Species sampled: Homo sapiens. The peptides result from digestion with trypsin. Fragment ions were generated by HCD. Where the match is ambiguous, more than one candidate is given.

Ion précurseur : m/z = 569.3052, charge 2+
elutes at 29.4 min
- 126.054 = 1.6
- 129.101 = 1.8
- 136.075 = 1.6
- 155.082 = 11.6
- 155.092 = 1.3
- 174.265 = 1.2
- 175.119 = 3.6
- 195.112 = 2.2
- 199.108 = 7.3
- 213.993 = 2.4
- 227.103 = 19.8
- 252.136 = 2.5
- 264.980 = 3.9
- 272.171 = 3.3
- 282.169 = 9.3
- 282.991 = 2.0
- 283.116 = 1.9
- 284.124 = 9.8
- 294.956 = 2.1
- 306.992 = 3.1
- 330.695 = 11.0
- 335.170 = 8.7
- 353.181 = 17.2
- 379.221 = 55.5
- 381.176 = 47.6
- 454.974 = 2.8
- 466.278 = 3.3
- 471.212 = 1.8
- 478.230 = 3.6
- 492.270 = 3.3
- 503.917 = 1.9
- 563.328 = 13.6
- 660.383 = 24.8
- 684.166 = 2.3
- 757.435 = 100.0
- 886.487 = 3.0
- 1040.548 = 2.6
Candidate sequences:
1) PGPEPPPPPPR 0.99
Modifications: none | Calculated monoisotopic mass: 1136.5978 Da | Share of listed intensity explained: 90% | Bond coverage: 9 of 10 | Protein: Sesquipedalian-1 (PHETA1, Q8N4B1) | Species: Homo sapiens | Precursor neutral mass: 1136.596 Da | Order not fixed by the main ion series: none
Peak labels:
* 757.435 = y7
* 379.221 = y7 2+
* 381.176 = b4
* 660.383 = y6
* 227.103 = int PE
* 353.181 = a4
* 563.328 = y5
* 155.082 = b2
* 330.695 = y6 2+
* 284.124 = int GPE
* 282.169 = y5 2+
* 199.108 = int PE-CO
* 478.230 = b5
* 175.119 = y1
* 466.278 = y4
* 492.270 = y9 2+
* 272.171 = y2
* 886.487 = y8
* 1040.548 = y10
* 252.136 = b3
* 195.112 = int PP